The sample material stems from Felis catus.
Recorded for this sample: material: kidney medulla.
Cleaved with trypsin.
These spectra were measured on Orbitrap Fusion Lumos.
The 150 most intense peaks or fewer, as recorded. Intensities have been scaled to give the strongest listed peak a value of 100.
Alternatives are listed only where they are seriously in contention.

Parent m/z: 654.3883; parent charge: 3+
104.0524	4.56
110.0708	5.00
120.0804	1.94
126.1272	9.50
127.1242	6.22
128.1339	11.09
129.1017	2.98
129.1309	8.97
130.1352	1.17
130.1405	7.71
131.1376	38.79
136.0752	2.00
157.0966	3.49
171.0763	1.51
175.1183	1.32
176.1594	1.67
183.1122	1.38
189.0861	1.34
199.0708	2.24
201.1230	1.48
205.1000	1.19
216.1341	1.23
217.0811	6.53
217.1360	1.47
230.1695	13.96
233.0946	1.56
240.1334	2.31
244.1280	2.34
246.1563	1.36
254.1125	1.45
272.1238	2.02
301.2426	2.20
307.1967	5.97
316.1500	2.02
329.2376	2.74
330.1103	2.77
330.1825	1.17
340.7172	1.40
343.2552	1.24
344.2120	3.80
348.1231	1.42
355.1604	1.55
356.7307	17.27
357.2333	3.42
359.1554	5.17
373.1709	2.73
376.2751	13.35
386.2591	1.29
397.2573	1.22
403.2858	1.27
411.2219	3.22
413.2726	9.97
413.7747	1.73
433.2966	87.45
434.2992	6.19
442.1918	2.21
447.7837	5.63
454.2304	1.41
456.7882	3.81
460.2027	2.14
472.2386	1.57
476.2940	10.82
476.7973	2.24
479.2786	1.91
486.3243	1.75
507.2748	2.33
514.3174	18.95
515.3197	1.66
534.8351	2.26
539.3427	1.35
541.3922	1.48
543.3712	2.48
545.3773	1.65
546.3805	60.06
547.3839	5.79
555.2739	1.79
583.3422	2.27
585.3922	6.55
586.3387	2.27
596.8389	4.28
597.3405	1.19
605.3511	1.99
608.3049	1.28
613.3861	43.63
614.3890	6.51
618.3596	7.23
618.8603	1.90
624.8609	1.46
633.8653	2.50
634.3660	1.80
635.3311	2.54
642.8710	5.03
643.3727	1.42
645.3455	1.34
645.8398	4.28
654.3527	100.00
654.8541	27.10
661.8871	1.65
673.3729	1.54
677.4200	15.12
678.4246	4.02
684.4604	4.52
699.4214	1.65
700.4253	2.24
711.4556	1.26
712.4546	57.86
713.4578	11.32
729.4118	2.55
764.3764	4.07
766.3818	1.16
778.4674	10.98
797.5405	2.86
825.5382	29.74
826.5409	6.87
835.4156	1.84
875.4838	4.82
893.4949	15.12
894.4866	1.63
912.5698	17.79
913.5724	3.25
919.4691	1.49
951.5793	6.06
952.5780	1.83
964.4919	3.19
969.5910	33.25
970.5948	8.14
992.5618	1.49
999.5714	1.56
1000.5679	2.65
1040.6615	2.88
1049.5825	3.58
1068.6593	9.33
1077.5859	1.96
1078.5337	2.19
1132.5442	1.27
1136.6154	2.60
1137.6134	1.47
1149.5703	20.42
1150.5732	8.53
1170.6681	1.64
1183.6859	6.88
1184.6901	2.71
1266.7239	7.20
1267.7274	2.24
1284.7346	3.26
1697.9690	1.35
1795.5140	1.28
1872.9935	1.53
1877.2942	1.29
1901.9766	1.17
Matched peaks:
376.28,y(1)+
433.30,y(2)+
546.38,y(3)+
677.42,y(4)+
778.47,y(5)+
893.49,y(6)+
992.56,y(7)+
1049.58,y(8)+
1136.62,y(9)+
329.24,b(1)+
386.26,b(2)+
514.32,b(3)+
613.39,b(4)+
712.45,b(5)+
825.54,b(6)+
912.57,b(7)+
969.59,b(8)+
1068.66,b(9)+
1183.69,b(10)+
1284.73,b(11)+
875.48,y(6)-H2O+
951.58,b(8)-H2O+
1266.72,b(11)-H2O+
301.24,a(1)+
486.32,a(3)+
585.39,a(4)+
684.46,a(5)+
797.54,a(6)+
1040.66,a(9)+
129.10,int(GV-CO)
157.10,int(GV)
183.11,int(LS-H2O)
189.09,int(DT-CO)
199.07,int(DT-H2O)
201.12,int(LS)
205.10,int(TM-CO)
217.08,int(DT)
233.09,int(TM)
244.13,int(SGV)
272.12,int(GVD)
316.15,int(VDT)
330.11,int(DTM-H2O)
348.12,int(DTM)
359.16,int(SGVD)
373.17,int(GVDT)
104.05,immonium M
230.17,tag ion
126.13,reporter
127.12,reporter
128.13,reporter
129.13,reporter
130.14,reporter
130.14,reporter
131.14,reporter
434.30,y(2)+ iso1
515.32,b(3)+ iso1
547.38,y(3)+ iso1
614.39,b(4)+ iso1
678.42,y(4)+ iso1
713.46,b(5)+ iso1
826.54,b(6)+ iso1
913.57,b(7)+ iso1
952.58,b(8)-H2O+ iso1
970.59,b(8)+ iso1
1137.61,y(9)+ iso1
1184.69,b(10)+ iso1
1267.73,b(11)-H2O+ iso1
Candidate sequences:
  [+229.1629]-VGQVVLSGVDTMLGK[+229.1629] (confidence 0.99)
Modifications: a TMT 6/10/11-plex tag on the N-terminus and a TMT 6/10/11-plex tag on K15
Chemical formula: C81[13C]8H155N19[15N]2O25S
Calculated mass: 1960.1433 Da
Precursor mass error: -0.1 ppm
Explained intensity: 65%
Cleavages seen: 14 of 14
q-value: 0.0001
Observed mass: 1960.143 Da
Stretches of unproven order: none